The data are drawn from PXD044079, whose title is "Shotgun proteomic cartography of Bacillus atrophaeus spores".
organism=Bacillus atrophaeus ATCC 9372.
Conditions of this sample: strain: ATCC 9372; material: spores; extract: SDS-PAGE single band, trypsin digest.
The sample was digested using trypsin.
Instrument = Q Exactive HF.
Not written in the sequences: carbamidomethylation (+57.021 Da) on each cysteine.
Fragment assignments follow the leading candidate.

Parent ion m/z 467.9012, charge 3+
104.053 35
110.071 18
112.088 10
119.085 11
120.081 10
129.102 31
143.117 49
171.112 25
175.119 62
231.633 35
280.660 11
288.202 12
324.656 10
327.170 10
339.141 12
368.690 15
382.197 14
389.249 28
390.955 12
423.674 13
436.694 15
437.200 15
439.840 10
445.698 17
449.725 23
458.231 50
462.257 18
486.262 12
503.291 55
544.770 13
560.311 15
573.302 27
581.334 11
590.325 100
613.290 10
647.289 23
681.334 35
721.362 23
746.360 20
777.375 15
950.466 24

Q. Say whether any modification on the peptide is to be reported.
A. No reportable modification.

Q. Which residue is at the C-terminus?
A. Arginine (R).

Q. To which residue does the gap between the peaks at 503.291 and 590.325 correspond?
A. Measured gap 87.034 versus residue mass 87.032: a match to serine (S).

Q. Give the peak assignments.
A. y1+ = 175.12; y2+ = 288.20; y3+ = 389.25; y4+ = 503.29; y5+ = 590.33; y6+ = 721.36; y9+ = 950.47; b7+ = 681.33; y4-NH3+ = 486.26; y5-NH3+ = 573.30; internal NSH = 339.14; M immonium = 104.05; H immonium = 110.07; R-NH3 immonium = 112.09

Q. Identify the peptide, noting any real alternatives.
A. LNSHGTAMSNTLR, almost certain, 99%

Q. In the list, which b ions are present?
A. b7.

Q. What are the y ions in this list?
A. y1, y2, y3, y4, y5, y6 and y9.

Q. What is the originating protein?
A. Exporter (BATR1942_02105, A0ABM5LUN2), residues 393 to 405.